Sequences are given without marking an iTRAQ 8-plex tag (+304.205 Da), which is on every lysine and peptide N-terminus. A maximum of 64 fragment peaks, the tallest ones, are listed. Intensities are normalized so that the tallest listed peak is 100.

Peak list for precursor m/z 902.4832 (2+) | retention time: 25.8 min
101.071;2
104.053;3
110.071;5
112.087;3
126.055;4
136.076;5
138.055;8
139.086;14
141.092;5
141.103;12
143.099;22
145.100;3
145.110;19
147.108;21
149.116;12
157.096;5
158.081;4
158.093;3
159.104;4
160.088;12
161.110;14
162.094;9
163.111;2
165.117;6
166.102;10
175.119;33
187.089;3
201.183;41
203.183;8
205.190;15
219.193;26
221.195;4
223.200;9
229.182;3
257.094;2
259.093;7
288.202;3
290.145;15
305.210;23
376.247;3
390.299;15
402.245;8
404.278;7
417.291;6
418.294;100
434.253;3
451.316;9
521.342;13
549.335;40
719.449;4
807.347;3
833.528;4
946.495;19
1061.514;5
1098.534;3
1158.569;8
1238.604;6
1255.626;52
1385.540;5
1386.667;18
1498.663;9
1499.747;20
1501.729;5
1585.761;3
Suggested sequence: LMPPDNTTVENLR (confidence 0.99)
Modifications: only the fixed ones; Molecular formula: C70[13C]7H130N21[15N]O25S; Calculated monoisotopic mass: 1802.9503 Da; Cleavages seen: 8 of 12; Organism: Acanthochromis polyacanthus; Neutral mass: 1802.952 Da
Fragment matches:
- y1, 175.119
- y2, 288.202
- y3, 402.245
- y8, 946.495
- y9, 1061.514
- y10, 1158.569
- y11, 1255.626
- y12, 1386.667
- b1, 418.294
- b2, 549.335
- y1-NH3, 158.093
- y11-NH3, 1238.604
- b11-NH3, 1499.747
- a1, 390.299
- a2, 521.342
- M immonium, 104.053
- R-NH3 immonium, 112.087
- whole tag, 305.210

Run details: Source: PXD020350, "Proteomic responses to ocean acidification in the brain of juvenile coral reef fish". Sampled organism(s): Acanthochromis polyacanthus. Conditions of this sample: material: whole brain; time: juvenile, 5 weeks old; extract: protein, tryptic peptides, SCX fractionated; mixed channels: control and elevated CO2 (short-term, long-term, inter-generational) for sensitive and tolerant parental phenotypes. Digestion of the proteins employed trypsin. The peptides were measured on Q Exactive HF.